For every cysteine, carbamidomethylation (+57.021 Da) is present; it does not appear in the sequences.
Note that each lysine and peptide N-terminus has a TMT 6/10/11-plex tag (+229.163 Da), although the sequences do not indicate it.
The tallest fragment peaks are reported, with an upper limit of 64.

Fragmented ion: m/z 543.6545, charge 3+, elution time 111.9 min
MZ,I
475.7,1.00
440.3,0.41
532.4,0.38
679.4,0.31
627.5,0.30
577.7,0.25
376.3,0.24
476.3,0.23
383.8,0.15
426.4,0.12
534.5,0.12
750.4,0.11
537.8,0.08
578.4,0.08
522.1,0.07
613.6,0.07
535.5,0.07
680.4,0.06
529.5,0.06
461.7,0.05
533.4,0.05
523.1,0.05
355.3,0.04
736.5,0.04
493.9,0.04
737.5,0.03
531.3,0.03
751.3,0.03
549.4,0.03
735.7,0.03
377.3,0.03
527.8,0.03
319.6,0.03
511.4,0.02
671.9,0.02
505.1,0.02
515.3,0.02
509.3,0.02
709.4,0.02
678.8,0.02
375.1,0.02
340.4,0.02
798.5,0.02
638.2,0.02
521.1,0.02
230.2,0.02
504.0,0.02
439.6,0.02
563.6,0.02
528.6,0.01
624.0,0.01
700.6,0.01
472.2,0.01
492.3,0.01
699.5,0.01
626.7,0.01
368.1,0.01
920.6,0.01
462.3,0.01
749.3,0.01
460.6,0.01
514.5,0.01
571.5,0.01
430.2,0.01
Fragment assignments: 376.3 is y1 +K | 532.4 is y3 +GV | 679.4 is y4 +F | 750.4 is y5 +A | 319.6 is b4++ | 383.8 is b6++ +AG | 440.3 is b7++ +L | 475.7 is b8++ +A | 549.4 is b9++ +F | 577.7 is b10++ +G | 627.5 is b11++ +V | 377.3 is y1 13C | 533.4 is y3 13C | 680.4 is y4 13C | 751.3 is y5 13C
Top hit: AAHEAGLAFGVK, 99%
Modifications: only the fixed ones | Chemical formula: C69[13C]8H123N17[15N]2O19 | Theoretical neutral mass: 1627.9452 Da | Error: -2.1 ppm | Matched intensity: 66% | Measured neutral mass: 1627.942 Da

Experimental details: The sample analysed here came from Rattus norvegicus. Sample conditions: strain: Han Wistar (RjHan:WI); time: 12 weeks on diet; diet: CDAA and CSAA animals mixed in one TMT plex. The sample was digested using trypsin. For these measurements the instrument was Orbitrap Fusion Lumos and fragmentation was done by CID. Fragment masses are of low resolution, good to about 0.5 m/z.